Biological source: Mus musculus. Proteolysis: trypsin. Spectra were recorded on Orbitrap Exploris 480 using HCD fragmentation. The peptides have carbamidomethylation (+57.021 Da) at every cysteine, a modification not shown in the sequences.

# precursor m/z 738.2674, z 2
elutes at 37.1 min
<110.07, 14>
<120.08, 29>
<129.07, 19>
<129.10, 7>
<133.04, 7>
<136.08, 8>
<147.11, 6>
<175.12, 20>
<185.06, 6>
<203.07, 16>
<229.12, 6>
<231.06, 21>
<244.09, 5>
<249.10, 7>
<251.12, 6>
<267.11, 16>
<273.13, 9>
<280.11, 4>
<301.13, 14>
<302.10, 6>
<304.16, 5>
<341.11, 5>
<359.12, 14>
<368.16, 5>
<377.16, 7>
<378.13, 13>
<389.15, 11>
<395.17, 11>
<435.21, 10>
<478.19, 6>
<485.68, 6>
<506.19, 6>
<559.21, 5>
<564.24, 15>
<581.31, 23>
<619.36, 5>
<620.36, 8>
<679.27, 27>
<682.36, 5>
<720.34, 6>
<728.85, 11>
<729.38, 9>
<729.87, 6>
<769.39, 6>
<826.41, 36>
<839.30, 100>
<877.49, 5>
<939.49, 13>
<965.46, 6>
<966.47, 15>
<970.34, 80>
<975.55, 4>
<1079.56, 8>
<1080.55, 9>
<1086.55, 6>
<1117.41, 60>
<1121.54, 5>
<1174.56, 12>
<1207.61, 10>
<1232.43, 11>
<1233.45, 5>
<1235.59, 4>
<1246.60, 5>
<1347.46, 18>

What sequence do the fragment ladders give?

The precursor appears at m/z 738.2674 with charge 2+; its neutral mass is 1474.520 Da.

y ladder (C-terminus first), start = water + proton (19.018):
y1 175.12: +156.10 = R
y2 304.16: +129.04 = E
y3 435.21: +131.05 = M
y4 564.24: +129.03 = E
y5 679.27: +115.03 = D
y6 839.30: +160.03 = C(+57.02)
y7 970.34: +131.04 = M
y8 1117.41: +147.07 = F
y9 1232.43: +115.02 = D
y10 1347.46: +115.03 = tentatively D
Difference between MH+ and the last y ion: 128.07 = perhaps Q, or A + G (order unknown)

b series read N-terminus first; origin at a proton (1.007):
b 129.07: +128.06 = perhaps Q, or A + G (order unknown)
b 244.09: +115.02 = tentatively D
b 359.12: +115.03 = D
b 506.19: +147.07 = F

So far the sequence reads [128.06 Da][115.02 Da]DFMCDEMER, with masses in place of the unread parts.

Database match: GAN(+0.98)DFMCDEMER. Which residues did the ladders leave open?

- GA: calculated 128.059, observed 128.06
- N(+0.98): calculated 115.027, observed 115.02
Total: 1474.516 Da calculated, 1474.520 Da from the precursor.

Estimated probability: 99%
Matched peaks:
120.08 → immonium F
129.07 → b2
133.04 → immonium C(cam)
175.12 → y1
203.07 → internal-N(+0.98)D-CO
231.06 → internal-N(+0.98)D
244.09 → b3
302.10 → internal-AN(+0.98)D
304.16 → y2
341.11 → b4-H2O
359.12 → b4
435.21 → y3
478.19 → a5
485.68 → y7²⁺
506.19 → b5
559.21 → y8²⁺
564.24 → y4
679.27 → y5
839.30 → y6
970.34 → y7
1117.41 → y8
1232.43 → y9
1347.46 → y10